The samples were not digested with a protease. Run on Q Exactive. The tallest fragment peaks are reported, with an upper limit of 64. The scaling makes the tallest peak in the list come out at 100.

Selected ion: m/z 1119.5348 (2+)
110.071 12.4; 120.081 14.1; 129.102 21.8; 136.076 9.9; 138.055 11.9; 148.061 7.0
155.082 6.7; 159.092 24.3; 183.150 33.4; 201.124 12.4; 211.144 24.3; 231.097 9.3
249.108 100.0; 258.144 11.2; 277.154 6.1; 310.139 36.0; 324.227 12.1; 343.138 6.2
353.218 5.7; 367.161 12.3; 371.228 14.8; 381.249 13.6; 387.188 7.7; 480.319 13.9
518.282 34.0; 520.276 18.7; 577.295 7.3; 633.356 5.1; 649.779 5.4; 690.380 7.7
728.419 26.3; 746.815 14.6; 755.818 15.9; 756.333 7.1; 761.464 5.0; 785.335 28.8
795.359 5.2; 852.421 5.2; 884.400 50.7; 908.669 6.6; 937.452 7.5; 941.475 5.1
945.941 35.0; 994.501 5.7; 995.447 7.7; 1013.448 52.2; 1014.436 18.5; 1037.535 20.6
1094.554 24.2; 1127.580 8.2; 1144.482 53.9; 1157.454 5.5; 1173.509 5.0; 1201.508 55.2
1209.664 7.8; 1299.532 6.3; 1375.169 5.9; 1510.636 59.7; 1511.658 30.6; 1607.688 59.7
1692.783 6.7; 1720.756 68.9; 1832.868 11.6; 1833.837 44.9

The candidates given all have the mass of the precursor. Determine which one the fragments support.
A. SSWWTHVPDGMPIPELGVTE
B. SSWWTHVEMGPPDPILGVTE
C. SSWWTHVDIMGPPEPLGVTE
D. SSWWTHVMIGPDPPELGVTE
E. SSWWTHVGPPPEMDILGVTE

Selected: B, SSWWTHVEMGPPDPILGVTE. The matched b and y ions number 8 for A, 18 for B, 8 for C, 8 for D and 9 for E.

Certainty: almost certain, 99%
Peak annotations:
  249.108 y2
  1720.756 b15
  1510.636 b13
  1607.688 b14
  1201.508 b10
  1144.482 b9
  1013.448 b8
  884.400 b7
  1833.837 b16
  310.139 internal-PPD
  945.941 b17(2+)
  518.282 y5
  183.150 internal-PI-CO
  785.335 b6
  728.419 y7
  159.092 immonium W
  211.144 internal-PI
  1094.554 y11
  1037.535 y10
  520.276 internal-PPDPI
  755.818 b13(2+)
  371.228 internal-LGVT
  746.815 b13-H2O(2+)
  480.319 internal-PILGV
  381.249 internal-PILG
  201.124 internal-VT
  110.071 immonium H
  367.161 internal-GPPD
  324.227 internal-PIL
  258.144 internal-GVT
  231.097 y2-H2O
  995.447 b8-H2O
  387.188 y4-H2O
  148.061 y1
  155.082 internal-GP
  1692.783 a15
  343.138 b3-H2O
  649.779 b11(2+)
  795.359 b14-H2O(2+)
  633.356 internal-PPDPIL
  1173.509 a10